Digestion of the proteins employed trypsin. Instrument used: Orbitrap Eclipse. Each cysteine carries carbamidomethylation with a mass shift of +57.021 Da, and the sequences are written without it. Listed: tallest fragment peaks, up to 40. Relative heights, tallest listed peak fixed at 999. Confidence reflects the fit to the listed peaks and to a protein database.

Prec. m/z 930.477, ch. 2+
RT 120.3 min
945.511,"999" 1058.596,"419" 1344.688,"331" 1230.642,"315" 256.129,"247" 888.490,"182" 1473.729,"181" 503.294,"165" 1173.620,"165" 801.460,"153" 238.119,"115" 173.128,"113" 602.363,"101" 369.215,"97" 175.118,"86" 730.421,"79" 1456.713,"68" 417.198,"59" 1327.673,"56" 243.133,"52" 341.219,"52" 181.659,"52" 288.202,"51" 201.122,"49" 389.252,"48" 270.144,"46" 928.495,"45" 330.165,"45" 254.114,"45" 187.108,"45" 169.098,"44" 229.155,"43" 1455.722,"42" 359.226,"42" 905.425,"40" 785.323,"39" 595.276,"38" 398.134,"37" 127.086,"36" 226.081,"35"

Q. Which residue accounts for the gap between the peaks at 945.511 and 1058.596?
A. The separation is 113.085, consistent with leucine or isoleucine (L/I) at residue mass 113.084.

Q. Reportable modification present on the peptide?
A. The answer is no.

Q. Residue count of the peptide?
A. Its length is 18 residues.

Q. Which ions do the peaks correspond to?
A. 175.118 -> y1 +R, 288.202 -> y2 +L, 389.252 -> y3 +T, 503.294 -> y4 +N, 602.363 -> y5 +V, 730.421 -> y6 +Q, 801.460 -> y7 +A, 888.490 -> y8 +S, 945.511 -> y9 +G, 1058.596 -> y10 +I, 1173.620 -> y11 +D, 1230.642 -> y12 +G, 1344.688 -> y13 +N, 1473.729 -> y14 +E, 187.108 -> b2 +VS, 1455.722 -> y14-H2O, 1456.713 -> y14-NH3, 169.098 -> b2-H2O, 256.129 -> b3-H2O, 369.215 -> b4-H2O, 173.128 -> internal SI-CO, 201.122 -> internal SI, 243.133 -> internal IE, 330.165 -> internal SIE, 417.198 -> internal SSIE

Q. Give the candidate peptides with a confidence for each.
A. {"VSSIENGDIGSAQVNTLR": 0.99}

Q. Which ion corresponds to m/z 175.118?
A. m/z: 175.118 | Ion: y1 | Description: the last residue (R), charge 1+

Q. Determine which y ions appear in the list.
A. y1, y2, y3, y4, y5, y6, y7, y8, y9, y10, y11, y12, y13 and y14.

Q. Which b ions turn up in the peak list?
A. b2.